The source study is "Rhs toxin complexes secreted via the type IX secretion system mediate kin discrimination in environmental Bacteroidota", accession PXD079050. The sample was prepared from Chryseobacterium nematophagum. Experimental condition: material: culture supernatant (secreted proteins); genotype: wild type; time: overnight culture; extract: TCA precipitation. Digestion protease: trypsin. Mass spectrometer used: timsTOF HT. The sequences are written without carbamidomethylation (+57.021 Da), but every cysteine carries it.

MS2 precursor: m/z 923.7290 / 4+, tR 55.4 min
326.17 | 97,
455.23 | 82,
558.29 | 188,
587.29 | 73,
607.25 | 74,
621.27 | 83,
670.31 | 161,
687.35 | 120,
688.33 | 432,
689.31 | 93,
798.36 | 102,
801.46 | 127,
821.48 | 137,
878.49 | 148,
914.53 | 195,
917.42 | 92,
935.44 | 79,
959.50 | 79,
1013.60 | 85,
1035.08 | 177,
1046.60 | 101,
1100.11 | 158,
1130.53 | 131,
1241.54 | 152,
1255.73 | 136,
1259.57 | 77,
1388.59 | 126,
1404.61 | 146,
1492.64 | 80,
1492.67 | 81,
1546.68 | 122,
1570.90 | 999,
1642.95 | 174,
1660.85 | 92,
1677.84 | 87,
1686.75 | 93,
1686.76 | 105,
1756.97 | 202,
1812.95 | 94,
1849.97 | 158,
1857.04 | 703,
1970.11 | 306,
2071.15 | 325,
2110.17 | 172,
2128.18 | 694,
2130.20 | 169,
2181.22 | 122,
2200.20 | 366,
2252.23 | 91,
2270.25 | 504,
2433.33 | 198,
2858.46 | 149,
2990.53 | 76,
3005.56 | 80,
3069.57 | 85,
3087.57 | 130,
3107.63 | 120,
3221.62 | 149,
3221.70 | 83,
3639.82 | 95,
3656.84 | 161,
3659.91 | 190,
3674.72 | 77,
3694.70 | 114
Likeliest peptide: (pyro)-QLTFNTQSNNQYAAGTLTNAPFAPIALTDKDKVR
Chance of being right: 90%
Modified residues: cyclisation to pyroglutamate on the N-terminus | Precursor error: +6.1 ppm | Share of listed intensity explained: 55% | Bonds covered: 15 of 33 | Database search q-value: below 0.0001 | Precursor neutral mass: 3690.887 Da | Residues the ladder does not order: Q1-T3, F4-N5, S8-Q11, P21-A23, P24-R34
Assignments: y14+ (1570.90) | y17+ (1857.04) | y20+ (2128.18) | y22+ (2270.25) | b6+ (688.33) | y19+ (2071.15) | y18+ (1970.11) | y23+ (2433.33) | y20-H2O+ (2110.17) | b6-H2O+ (670.31) | y21++ (1100.11) | y27-H2O+ (2858.46) | y16++ (878.49) | b12-H2O+ (1404.61) | y15++ (821.48) | y11+ (1255.73) | y29-H2O+ (3087.57) | y21-H2O+ (2181.22) | b3+ (326.17) | y22-H2O+ (2252.23) | b4-H2O+ (455.23) | y27+++ (959.50) | b11+ (1259.57) | b5+ (587.29)